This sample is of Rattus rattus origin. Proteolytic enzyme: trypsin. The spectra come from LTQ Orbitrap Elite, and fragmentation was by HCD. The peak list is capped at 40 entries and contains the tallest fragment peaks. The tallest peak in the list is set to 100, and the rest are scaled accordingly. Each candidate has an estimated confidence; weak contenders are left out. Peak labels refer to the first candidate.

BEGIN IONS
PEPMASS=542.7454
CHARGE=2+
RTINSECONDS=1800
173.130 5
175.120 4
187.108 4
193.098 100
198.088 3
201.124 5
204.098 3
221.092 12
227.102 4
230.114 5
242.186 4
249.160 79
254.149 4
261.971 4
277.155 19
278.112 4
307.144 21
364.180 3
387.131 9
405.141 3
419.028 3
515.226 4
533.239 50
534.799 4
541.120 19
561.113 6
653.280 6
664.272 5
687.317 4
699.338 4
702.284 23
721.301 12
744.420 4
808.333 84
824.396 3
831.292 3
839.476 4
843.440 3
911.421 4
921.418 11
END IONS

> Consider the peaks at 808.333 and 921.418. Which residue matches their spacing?
Spacing 113.085 -> leucine or isoleucine (L/I), residue mass 113.084.

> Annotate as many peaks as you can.
ion	m/z
y2 +C(+57.02)K	307.144
y4 +PE	533.239
y6 +GM	721.301
y7 +S	808.333
y8 +L	921.418
b2 +YL	277.155
y4-18	515.226
a2	249.160
int. LS-28	173.130
int. LS	201.124
int. PE	227.102
int. PEC(+57.02)	387.131

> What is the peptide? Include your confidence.
YLSGMPEC(+57.02)K - confident, 99%

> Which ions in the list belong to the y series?
y2, y4, y6, y7 and y8.

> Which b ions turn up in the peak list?
b2.

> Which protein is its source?
AP-2 complex subunit mu (Ap2m1, P84092, Rattus norvegicus), residues 205 to 213.

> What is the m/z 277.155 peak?
The annotation at m/z 277.155 is b2, which stands for the first 2 residues (YL), charge 1+.